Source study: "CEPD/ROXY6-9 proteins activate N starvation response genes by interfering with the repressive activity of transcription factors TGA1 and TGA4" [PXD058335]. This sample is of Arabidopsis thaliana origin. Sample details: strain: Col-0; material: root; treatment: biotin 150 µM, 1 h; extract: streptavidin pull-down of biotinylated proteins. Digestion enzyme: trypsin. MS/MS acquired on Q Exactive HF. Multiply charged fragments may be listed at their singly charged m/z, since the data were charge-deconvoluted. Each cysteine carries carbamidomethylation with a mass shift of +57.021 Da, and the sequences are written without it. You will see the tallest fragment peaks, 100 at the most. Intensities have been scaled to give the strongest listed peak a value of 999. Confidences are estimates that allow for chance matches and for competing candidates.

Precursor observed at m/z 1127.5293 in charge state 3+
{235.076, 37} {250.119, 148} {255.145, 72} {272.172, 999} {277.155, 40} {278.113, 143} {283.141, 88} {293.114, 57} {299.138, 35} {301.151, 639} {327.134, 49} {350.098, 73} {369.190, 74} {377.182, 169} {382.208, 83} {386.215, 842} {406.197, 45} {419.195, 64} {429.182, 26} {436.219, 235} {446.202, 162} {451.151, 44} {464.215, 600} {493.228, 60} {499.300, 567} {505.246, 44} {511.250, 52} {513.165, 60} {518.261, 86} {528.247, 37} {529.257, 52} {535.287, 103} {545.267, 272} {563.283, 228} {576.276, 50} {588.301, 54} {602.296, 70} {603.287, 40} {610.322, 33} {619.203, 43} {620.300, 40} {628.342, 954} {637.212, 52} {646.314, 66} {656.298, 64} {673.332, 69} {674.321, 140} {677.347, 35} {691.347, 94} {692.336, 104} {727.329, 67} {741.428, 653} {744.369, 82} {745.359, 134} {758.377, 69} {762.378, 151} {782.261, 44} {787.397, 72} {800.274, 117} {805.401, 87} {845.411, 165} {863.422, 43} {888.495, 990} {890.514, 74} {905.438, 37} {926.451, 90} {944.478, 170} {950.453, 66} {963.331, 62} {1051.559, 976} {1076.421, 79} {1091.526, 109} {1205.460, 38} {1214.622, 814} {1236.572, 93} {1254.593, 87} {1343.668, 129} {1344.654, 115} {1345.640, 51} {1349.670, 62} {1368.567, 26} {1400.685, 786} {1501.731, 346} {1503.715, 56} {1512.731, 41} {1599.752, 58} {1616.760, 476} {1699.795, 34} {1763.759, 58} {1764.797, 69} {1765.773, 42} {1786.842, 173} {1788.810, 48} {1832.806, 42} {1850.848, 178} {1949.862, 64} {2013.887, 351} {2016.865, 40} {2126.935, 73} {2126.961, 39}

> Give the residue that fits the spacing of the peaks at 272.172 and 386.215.
The match is asparagine (N): gap 114.043, residue mass 114.043.

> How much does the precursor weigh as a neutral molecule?
From (m/z − 1.00728) × 3 we get 3379.566 Da.

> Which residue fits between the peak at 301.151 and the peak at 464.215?
The residue matching the gap of 163.064 is tyrosine (Y), residue mass 163.063.

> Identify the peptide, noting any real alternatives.
* SVNYVGAATVEYLYSM[+15.9949]DTGEYYFLELNPR, probability 0.99

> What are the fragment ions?
235.08 is int. SM[+15.9949], 250.12 is int. NY-CO, 255.15 is y2-NH3, 272.17 is y2, 277.16 is int. YL, 278.11 is int. NY, 283.14 is b3-H2O, 293.11 is int. EY, 299.14 is int. YY-CO, 301.15 is b3, 327.13 is int. YY, 369.19 is y3-NH3, 377.18 is int. VNY, 386.22 is y3, 406.20 is int. EYL, 436.22 is a4, 446.20 is b4-H2O, 451.15 is int. SM[+15.9949]DT, 464.22 is b4, 493.23 is int. TVEY, 499.30 is y4, 513.17 is int. YSM[+15.9949]D, 535.29 is a5, 545.27 is b5-H2O, 563.28 is b5, 602.30 is b6-H2O, 620.30 is b6, 628.34 is y5, 673.33 is b7-H2O, 674.32 is b7-NH3, 691.35 is b7, 692.34 is y11-NH3++, 741.43 is y6, 744.37 is b8-H2O, 745.36 is b8-NH3, 762.38 is b8, 845.41 is b9-H2O, 863.42 is b9, 888.50 is y7, 944.48 is b10-H2O, 1051.56 is y8, 1091.53 is b11, 1214.62 is y9, 1254.59 is b12, 1343.67 is y10, 1349.67 is b13-H2O, 1400.69 is y11, 1501.73 is y12, 1512.73 is b14-H2O, 1616.76 is y13, 1699.80 is y14-CH4SO, 1832.81 is y15-H2O, 2013.89 is y16, 2126.96 is y17

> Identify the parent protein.
Acetyl-CoA carboxylase 1 (ACC1, Q38970), residues 328 to 356 (not unique: other genes encoding it, 6).

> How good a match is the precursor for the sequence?
Theoretical m/z = 1127.5271, thus error = +1.9 ppm.